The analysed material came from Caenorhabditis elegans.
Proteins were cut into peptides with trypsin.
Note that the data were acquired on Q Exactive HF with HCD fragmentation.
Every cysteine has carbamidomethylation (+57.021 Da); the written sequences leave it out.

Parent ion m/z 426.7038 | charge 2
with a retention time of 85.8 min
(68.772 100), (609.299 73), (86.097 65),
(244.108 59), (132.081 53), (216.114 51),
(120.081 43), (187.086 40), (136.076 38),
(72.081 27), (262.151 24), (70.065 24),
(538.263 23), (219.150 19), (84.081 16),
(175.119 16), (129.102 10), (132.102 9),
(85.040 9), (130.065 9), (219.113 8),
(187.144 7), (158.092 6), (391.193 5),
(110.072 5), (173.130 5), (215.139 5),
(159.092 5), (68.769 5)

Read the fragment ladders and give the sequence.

The 2+ precursor ion, m/z 426.7038, has neutral mass 851.393 Da.

Reading from the C-terminal end, the y series starts at water plus a proton (19.018):
y1 175.119: +156.101 = R
y2 262.151: +87.032 = S
y3 391.193: +129.042 = E
y4 538.263: +147.070 = F
y5 609.299: +71.036 = A
Intact peptide (MH+) less the final y ion: 243.10 = a gap that fits D + Q, or E + N, or G + W (order open)

Together the steps give (243.10 Da)AFESR, with each open stretch written as its mass.

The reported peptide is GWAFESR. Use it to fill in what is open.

243.10 = GW (calculated 243.101)
Peptide mass: 851.393 Da (calculated).

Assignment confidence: 0.99
Matched peaks:
- 120.081: imm F
- 158.092: y1-NH3
- 159.092: imm W
- 175.119: y1
- 216.114: a2
- 219.113: int(AF)
- 244.108: b2
- 262.151: y2
- 391.193: y3
- 538.263: y4
- 609.299: y5